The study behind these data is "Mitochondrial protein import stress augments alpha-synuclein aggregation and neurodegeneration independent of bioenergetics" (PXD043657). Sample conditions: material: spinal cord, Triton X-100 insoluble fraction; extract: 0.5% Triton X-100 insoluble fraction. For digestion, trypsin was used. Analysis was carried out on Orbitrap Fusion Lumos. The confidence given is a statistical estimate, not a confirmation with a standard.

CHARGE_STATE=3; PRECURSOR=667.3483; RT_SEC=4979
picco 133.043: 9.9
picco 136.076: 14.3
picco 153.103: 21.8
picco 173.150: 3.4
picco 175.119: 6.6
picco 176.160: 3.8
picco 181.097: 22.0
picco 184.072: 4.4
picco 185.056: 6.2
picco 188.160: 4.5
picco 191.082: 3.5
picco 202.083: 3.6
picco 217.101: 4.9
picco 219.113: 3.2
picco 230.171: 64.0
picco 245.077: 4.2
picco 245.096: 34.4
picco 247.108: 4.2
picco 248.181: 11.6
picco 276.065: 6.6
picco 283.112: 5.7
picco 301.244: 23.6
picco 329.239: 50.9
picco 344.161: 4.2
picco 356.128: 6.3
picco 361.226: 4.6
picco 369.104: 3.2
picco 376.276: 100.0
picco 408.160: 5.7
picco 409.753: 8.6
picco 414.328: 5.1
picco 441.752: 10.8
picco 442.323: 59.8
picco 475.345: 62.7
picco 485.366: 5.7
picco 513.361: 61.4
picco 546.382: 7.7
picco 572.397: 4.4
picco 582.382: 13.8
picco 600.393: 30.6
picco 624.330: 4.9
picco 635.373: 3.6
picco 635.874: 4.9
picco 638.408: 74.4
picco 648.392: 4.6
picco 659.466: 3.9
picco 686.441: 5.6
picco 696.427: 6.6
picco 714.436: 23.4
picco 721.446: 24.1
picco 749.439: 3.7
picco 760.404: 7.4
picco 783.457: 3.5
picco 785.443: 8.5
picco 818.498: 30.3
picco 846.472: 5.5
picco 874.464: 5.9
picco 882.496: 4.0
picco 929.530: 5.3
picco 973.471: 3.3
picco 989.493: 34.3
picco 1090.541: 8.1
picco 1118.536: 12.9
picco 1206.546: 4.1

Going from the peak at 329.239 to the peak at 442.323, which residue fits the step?
The gap equals 113.084 and corresponds to leucine or isoleucine (L/I), which has a residue mass of 113.084.

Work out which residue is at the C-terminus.
Lysine, written K.

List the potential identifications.
1. [TMT6plex]-VLASNC[Carbamidomethyl]DEPM[Oxidation]YVK[TMT6plex] | high, 98%

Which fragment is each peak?
376.276 y1+
475.345 y2+
638.408 y3+
785.443 y4+
882.496 y5+
441.752 y5++
329.239 b1+
442.323 b2+
513.361 b3+
600.393 b4+
714.436 b5+
874.464 b6+
989.493 b7+
1118.536 b8+
721.446 y4-CH4SO+
818.498 y5-CH4SO+
409.753 y5-CH4SO++
582.382 b4-H2O+
696.427 b5-H2O+
301.244 a1+
414.328 a2+
485.366 a3+
572.397 a4+
686.441 a5+
846.472 a6+
1090.541 a8+
184.072 int(SN-H2O)
202.083 int(SN)
217.101 int(PM[Oxidation]-CO)
245.077 int(DE)
245.096 int(PM[Oxidation])
276.065 int(C[Carbamidomethyl]D)
408.160 int(PM[Oxidation]Y)
133.043 imm. C(cam)
136.076 imm. Y
230.171 tag ion